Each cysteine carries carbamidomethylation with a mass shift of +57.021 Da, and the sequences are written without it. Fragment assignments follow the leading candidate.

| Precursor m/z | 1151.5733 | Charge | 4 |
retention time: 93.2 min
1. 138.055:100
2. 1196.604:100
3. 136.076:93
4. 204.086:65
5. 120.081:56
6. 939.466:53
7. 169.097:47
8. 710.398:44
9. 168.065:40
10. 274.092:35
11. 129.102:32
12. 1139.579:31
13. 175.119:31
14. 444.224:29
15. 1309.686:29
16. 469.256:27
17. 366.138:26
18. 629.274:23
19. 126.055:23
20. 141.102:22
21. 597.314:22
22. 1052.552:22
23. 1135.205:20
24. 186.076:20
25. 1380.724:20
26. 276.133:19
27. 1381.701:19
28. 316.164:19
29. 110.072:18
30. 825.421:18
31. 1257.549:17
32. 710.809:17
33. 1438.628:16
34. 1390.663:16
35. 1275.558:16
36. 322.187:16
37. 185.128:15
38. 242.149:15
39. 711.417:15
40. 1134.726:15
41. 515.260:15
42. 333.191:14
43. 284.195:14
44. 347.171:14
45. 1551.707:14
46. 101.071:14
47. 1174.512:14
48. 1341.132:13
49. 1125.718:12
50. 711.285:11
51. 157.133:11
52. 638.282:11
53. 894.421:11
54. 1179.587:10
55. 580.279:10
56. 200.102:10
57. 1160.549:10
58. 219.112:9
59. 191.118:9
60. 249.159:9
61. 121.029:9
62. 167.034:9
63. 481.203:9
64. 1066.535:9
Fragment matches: 175.12 -> y1, 322.19 -> y2, 469.26 -> y3, 597.31 -> y4, 710.40 -> y5, 825.42 -> y6, 939.47 -> y7, 1052.55 -> y8, 1139.58 -> y9, 1196.60 -> y10, 1309.69 -> y11, 1380.72 -> y12, 1174.51 -> b10, 1275.56 -> b11, 638.28 -> b11 2+, 1438.63 -> b12, 1551.71 -> b13, 1341.13 -> b23 2+, 894.42 -> b23 3+, 1390.66 -> b24 2+, 1179.59 -> y10-NH3, 1257.55 -> b11-H2O, 629.27 -> b11-H2O 2+, 710.81 -> b12-H2O 2+, 1160.55 -> b20-H2O 2+, 141.10 -> int. PA-CO, 157.13 -> int. AL-CO, 169.10 -> int. PA, 185.13 -> int. AL, 191.12 -> int. AF-CO, 200.10 -> int. QA, 219.11 -> int. AF, 242.15 -> int. LQ, 276.13 -> int. FQ, 316.16 -> int. PAF, 347.17 -> int. AFQ, 444.22 -> int. PAFQ, 481.20 -> int. HVED, 515.26 -> int. PAFQA, 101.07 -> Q immonium, 110.07 -> H immonium, 120.08 -> F immonium, 136.08 -> Y immonium
Leading candidate: (pyro)-QENQDGRYSLTYIYTGLSKHVEDVPAFQALGSLNDLQFFR (90%)
Mods: cyclisation to pyroglutamate on the N-terminus; Molecular formula: C208H308N54O65; Source protein: Zinc-alpha-2-glycoprotein (AZGP1, P25311); Observed mass: 4602.264 Da

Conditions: The sample originates from Homo sapiens. Sample details: material: peripheral blood mononuclear cell culture supernatant; treatment: untreated control; extract: secreted proteins; method: Q Exactive shotgun proteomics. Fragmented by HCD.